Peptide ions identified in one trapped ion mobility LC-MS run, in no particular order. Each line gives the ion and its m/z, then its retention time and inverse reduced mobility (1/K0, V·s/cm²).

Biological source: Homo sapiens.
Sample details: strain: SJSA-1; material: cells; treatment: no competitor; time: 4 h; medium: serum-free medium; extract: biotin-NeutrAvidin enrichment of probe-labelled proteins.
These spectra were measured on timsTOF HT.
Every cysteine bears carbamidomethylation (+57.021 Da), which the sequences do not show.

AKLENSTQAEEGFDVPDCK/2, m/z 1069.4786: 7.9 min, 1/K0 1.227
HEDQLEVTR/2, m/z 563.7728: 4.5 min, 1/K0 0.898
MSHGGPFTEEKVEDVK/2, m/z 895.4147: 7.2 min, 1/K0 1.146
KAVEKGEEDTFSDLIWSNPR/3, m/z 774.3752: 13.5 min, 1/K0 0.970
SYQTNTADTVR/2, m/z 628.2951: 4.1 min, 1/K0 0.971
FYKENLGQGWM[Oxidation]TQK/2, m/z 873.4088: 8.2 min, 1/K0 1.152
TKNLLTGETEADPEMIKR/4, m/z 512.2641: 9.2 min, 1/K0 0.886
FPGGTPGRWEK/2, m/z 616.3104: 7.5 min, 1/K0 0.949
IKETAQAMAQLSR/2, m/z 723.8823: 7.5 min, 1/K0 1.027
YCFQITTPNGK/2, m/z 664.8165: 9.5 min, 1/K0 0.991
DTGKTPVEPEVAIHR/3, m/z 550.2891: 7.0 min, 1/K0 0.892
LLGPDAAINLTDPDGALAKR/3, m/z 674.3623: 15.0 min, 1/K0 0.924
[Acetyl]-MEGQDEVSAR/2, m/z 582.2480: 6.7 min, 1/K0 0.924
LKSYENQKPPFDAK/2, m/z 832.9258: 6.2 min, 1/K0 1.110
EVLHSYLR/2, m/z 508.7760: 7.5 min, 1/K0 0.903
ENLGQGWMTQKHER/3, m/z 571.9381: 7.3 min, 1/K0 0.860
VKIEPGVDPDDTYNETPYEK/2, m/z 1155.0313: 9.2 min, 1/K0 1.262
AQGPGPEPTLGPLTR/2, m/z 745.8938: 9.5 min, 1/K0 1.049
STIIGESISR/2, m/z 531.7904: 8.1 min, 1/K0 0.908